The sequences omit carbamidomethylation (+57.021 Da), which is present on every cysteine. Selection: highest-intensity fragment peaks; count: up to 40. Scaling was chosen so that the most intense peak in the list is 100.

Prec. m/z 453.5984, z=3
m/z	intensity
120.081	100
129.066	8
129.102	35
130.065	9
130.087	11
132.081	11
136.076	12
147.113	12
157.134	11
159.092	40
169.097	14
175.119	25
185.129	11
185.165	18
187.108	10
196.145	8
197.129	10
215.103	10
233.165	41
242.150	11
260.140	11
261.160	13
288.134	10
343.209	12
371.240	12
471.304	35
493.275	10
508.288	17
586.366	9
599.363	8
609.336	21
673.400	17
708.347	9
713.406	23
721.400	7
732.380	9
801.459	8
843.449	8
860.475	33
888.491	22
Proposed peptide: FLLPSQSSKPVR
Assignment confidence: very strong, 99%
Elemental formula: C62H103N17O17
Calculated monoisotopic mass: 1357.7718 Da
Precursor mass error: +1.2 ppm
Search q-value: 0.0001
Source protein: Pleckstrin homology domain-containing family F member 2 (Plekhf2, Q91WB4)
Location: 191-202
Species: Mus musculus
Neutral mass: 1357.773 Da
Order not fixed by the main ion series: F1-L2, S8-K9, P10-V11
Peak annotations:
120.081	100	imm. F
129.066	8	?
129.102	35	?
130.065	9	?
130.087	11	?
132.081	11	?
136.076	12	?
147.113	12	?
157.134	11	?
159.092	40	?
169.097	14	?
175.119	25	y1
185.129	11	?
185.165	18	?
187.108	10	?
196.145	8	?
197.129	10	int(PV)
215.103	10	?
233.165	41	a2
242.150	11	?
260.140	11	?
261.160	13	b2
288.134	10	?
343.209	12	?
371.240	12	y3
471.304	35	?
493.275	10	y9²⁺
508.288	17	?
586.366	9	y5
599.363	8	?
609.336	21	?
673.400	17	y6
708.347	9	?
713.406	23	?
721.400	7	?
732.380	9	?
801.459	8	y7
843.449	8	?
860.475	33	?
888.491	22	y8

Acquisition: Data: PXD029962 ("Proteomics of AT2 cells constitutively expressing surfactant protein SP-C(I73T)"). Species of origin: Mus musculus. Conditions of this sample: strain: C57BL/6J; material: isolated lung alveolar type 2 cells; genotype: wild type (WT/CreERT). Digestion was done with trypsin. Acquisition: HCD on Q Exactive HF.